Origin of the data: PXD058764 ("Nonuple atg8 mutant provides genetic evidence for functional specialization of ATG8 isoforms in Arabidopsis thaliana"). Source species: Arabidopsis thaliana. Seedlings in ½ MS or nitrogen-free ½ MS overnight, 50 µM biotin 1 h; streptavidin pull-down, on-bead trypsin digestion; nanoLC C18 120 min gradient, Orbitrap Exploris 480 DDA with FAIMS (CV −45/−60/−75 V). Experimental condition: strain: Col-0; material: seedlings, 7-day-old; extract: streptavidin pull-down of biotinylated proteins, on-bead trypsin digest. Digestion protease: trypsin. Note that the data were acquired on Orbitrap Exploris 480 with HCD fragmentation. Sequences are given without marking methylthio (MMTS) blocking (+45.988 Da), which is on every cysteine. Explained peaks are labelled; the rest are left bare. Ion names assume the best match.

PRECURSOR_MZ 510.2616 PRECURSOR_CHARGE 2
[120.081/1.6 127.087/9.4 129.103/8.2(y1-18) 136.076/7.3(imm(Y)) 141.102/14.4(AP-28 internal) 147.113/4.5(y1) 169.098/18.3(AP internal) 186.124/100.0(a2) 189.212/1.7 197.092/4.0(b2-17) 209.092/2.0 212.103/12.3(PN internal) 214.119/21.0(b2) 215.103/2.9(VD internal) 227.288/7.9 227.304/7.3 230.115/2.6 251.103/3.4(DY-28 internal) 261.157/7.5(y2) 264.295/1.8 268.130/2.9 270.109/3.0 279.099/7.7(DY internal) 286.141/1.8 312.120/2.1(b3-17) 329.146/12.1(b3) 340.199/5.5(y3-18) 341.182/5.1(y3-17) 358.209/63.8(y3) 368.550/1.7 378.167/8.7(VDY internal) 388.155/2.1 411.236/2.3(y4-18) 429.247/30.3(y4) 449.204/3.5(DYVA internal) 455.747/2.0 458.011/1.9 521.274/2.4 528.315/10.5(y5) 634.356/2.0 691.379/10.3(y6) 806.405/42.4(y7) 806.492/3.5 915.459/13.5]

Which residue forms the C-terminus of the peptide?
That is lysine (K).

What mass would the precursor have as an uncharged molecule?
In daltons, 1018.509, from (m/z − 1.00728) × 2.

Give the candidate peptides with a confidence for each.
NVDYVAPNK, 99%

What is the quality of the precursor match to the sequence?
Calc. m/z 510.2615, error +0.3 ppm.

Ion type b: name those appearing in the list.
b2 and b3.

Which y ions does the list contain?
y1, y2, y3, y4, y5, y6 and y7.